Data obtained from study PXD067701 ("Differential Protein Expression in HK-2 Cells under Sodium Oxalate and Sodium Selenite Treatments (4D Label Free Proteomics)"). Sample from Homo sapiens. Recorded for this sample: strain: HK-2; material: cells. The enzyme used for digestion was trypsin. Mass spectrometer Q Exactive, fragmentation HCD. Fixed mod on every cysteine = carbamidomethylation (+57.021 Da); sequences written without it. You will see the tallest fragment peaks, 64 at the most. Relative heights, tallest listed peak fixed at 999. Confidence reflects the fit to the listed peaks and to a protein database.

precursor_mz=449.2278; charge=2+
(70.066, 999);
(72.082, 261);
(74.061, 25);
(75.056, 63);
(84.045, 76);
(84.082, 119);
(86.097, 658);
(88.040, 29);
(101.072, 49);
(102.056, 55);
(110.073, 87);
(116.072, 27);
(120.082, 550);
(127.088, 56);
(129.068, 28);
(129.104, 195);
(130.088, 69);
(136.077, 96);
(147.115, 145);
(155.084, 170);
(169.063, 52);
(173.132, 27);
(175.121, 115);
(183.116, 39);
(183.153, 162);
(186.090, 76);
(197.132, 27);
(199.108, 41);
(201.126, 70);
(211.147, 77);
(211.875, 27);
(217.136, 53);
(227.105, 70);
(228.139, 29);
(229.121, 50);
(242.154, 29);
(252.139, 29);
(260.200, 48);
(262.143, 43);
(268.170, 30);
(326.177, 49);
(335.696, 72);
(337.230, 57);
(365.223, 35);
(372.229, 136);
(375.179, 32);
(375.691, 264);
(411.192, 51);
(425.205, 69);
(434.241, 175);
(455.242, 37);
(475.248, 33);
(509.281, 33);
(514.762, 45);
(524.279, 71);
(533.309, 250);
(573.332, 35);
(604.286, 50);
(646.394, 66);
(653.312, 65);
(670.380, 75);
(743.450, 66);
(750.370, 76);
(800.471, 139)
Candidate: FPEVYDK
Reliability: 0.95
PTMs: none
Molecular formula: C43H60N8O13
Matched intensity: 52%
Bonds covered: 6 of 6
Taxon: Homo sapiens
Order not fixed by the main ion series: none
Interpreted peaks:
70.066,Imm-P
72.082,Imm-V
84.045,Imm-E-H2O
84.082,Imm-K-NH3
88.040,Imm-D
102.056,Imm-E
120.082,Imm-F
129.104,y1-H2O
130.088,y1-NH3
136.077,Imm-Y
147.115,y1
199.108,internal-PE-CO
201.126,internal-EV-CO
217.136,a2
227.105,internal-PE
229.121,internal-EV
262.143,y2
326.177,internal-PEV
375.691,y6++
425.205,y3
455.242,b4-H2O
524.279,y4
653.312,y5
750.370,y6